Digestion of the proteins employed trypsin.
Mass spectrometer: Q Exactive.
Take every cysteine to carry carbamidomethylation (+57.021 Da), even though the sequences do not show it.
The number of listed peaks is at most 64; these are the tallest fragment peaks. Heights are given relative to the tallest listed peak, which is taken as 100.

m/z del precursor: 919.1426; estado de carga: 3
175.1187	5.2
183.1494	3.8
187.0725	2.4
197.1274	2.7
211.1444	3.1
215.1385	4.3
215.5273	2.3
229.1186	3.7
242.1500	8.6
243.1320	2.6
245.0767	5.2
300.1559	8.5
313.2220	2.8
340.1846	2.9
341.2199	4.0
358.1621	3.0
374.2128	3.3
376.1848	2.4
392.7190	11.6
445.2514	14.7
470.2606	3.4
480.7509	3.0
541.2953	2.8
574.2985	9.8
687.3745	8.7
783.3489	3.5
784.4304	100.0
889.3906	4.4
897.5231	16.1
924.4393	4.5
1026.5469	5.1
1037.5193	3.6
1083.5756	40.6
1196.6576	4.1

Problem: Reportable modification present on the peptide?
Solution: No modification to report.

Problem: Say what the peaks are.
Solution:
y1 175.1187
internal LP-CO 183.1494
internal AD 187.0725
internal TL-H2O 197.1274
internal LP 211.1444
internal TL 215.1385
internal VE 229.1186
b3 242.1500
internal EI 243.1320
internal DE 245.0767
internal VEA 300.1559
a4 313.2220
internal ELP 340.1846
b4 341.2199
internal LDE 358.1621
y3 374.2128
internal FLD 376.1848
y7^2 392.7190
y4 445.2514
b5 470.2606
b6 541.2953
y5 574.2985
y6 687.3745
y7 784.4304
y8 897.5231
b11-H2O 924.4393
y9 1026.5469
b12-H2O 1037.5193
y10 1083.5756
y11 1196.6576

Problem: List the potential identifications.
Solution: AGLVEAADGGTLFLDEIGELPLEAQAR 0.99

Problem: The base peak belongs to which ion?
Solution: For m/z 784.4304, the assignment is y7: the last 7 residues (PLEAQAR), charge 1+.

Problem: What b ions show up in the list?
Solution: b3, b4, b5 and b6.